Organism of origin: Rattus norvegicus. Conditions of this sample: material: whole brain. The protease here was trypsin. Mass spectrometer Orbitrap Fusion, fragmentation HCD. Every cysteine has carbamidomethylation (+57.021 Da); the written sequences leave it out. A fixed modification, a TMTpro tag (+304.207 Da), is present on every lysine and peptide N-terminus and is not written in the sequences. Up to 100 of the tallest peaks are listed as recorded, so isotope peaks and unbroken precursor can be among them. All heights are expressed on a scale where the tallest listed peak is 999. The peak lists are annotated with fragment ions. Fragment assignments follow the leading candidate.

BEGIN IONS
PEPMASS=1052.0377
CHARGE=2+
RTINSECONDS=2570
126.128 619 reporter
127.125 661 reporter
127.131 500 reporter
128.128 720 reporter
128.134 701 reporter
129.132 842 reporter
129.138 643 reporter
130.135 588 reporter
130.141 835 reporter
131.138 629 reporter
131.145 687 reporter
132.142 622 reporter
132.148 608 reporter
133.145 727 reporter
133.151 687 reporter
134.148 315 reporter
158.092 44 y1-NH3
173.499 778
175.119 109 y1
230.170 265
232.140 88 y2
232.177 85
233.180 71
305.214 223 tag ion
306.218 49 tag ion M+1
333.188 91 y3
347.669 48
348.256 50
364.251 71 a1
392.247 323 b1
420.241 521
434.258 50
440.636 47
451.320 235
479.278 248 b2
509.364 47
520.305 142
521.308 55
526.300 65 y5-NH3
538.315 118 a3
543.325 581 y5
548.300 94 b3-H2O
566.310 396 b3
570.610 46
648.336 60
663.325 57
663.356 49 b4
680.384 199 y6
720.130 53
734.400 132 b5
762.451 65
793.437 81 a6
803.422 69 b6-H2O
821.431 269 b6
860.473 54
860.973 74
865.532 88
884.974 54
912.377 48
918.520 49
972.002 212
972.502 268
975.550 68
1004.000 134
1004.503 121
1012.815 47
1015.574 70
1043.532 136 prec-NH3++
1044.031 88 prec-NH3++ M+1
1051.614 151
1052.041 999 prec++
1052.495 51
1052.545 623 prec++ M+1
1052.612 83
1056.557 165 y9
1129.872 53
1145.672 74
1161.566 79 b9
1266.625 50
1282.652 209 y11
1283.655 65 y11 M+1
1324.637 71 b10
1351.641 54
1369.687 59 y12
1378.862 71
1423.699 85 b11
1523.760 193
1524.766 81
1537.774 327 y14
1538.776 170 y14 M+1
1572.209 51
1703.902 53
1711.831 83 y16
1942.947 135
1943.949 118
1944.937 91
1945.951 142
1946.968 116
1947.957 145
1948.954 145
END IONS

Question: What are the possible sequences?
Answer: SSSPASPENYVHPLTGR - almost certain, 99%

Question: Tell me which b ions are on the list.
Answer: b1, b2, b3, b4, b5, b6, b9, b10 and b11.